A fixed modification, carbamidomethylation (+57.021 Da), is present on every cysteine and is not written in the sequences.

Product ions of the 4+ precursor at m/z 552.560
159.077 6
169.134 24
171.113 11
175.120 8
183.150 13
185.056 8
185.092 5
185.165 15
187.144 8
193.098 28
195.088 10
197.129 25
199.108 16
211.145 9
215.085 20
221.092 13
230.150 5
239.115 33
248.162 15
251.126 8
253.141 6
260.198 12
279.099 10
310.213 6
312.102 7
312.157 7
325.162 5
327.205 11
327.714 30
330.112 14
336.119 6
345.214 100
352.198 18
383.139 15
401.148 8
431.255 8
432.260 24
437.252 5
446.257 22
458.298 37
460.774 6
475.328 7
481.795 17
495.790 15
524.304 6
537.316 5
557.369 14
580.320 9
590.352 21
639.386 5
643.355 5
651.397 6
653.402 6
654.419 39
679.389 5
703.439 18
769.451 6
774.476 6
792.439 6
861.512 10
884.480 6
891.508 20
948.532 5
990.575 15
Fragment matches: {"y3": 345.214, "y6": 654.419, "y4": 458.298, "b2": 239.115, "y6²⁺": 327.714, "int(GY-CO)": 193.098, "int(PV)": 197.129, "int(PV-CO)": 169.134, "b9²⁺": 446.257, "b9": 891.508, "b3": 352.198, "int(PT)": 199.108, "b10²⁺": 495.790, "y2": 248.162, "b10": 990.575, "y5": 557.369, "int(GY)": 221.092, "int(LP-CO)": 183.150, "int(IG)": 171.113, "y3-H2O": 327.205, "int(YD)": 279.099, "int(LP)": 211.145, "int(DPV)": 312.157, "int(TG)": 159.077, "y8": 884.480, "int(PVL)": 310.213, "int(GYD)": 336.119, "y7": 769.451, "b8": 792.439, "b9-H2O²⁺": 437.252, "b5": 537.316, "y2-H2O": 230.150}
Candidate: THLKGPTGVVIGYDDPVLPTK
Confidence in the match: confident, 99%
PTMs: none
Chemical formula: C101H163N25O30
Matched intensity: 65%
Bond coverage: 13 of 20
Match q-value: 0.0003
Protein match: Multifunctional fusion protein (rplJL, A0A0K2G9H7)
Protein positions: 72-92
Species: Nitrospira moscoviensis
Precursor neutral mass: 2206.211 Da
Residues the ladder does not order: T1-H2, K4-G5, P6-G8, I11-Y13, T20-K21

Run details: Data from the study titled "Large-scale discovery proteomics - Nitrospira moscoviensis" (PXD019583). Organism(s): Nitrospira moscoviensis. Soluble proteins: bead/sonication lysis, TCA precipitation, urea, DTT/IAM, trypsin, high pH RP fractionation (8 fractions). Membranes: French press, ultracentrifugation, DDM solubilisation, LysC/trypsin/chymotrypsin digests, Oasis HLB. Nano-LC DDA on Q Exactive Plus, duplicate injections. Recorded for this sample: strain: M-1; genome: NZ_CP011801.1; material: cells; medium: NOB mineral salts medium with nitrite; setting: membrane bioreactor, steady state; extract: membrane protein fraction (DDM solubilised). The peptides result from digestion with trypsin.